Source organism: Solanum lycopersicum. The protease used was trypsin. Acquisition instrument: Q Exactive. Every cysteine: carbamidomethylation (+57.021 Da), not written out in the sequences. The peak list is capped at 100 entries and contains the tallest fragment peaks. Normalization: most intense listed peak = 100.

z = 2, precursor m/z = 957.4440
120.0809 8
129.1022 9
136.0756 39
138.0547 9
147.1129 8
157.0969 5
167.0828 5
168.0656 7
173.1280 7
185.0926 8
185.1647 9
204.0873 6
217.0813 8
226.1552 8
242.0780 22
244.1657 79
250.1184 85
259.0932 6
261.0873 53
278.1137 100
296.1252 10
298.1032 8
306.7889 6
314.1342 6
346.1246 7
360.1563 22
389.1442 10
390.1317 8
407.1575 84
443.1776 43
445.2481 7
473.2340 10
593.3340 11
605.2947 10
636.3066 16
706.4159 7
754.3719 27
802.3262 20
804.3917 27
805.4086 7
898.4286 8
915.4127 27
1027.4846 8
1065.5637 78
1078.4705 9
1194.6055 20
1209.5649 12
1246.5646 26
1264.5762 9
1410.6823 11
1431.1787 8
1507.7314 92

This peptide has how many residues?
Residues: 16.

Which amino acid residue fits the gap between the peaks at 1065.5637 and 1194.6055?
It works out to 129.0418, which fits glutamate (E) (residue mass 129.0426).

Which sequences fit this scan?
NYEPSEEPFDIYSVPK
Confidence: almost certain
Other contenders: none

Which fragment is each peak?
ion	m/z
b2	278.11
y13	1507.73
a2	250.12
b3	407.16
y2	244.17
y9	1065.56
b2-NH3	261.09
internal-EPSE	443.18
imm Y	136.08
y13++	754.37
internal-PFD	360.16
y10	1194.61
internal-PFDIY	636.31
y5	593.33
y12	1410.68
b3-H2O	389.14
internal-EPS-H2O	296.13
y1-H2O	129.10
internal-PS	185.09
b3-NH3	390.13
y1	147.11
imm F	120.08
internal-SE	217.08
y2-H2O	226.16
internal-SEE	346.12
y6	706.42
internal-EPS	314.13
internal-EE	259.09
internal-PS-H2O	167.08
internal-PS-CO	157.10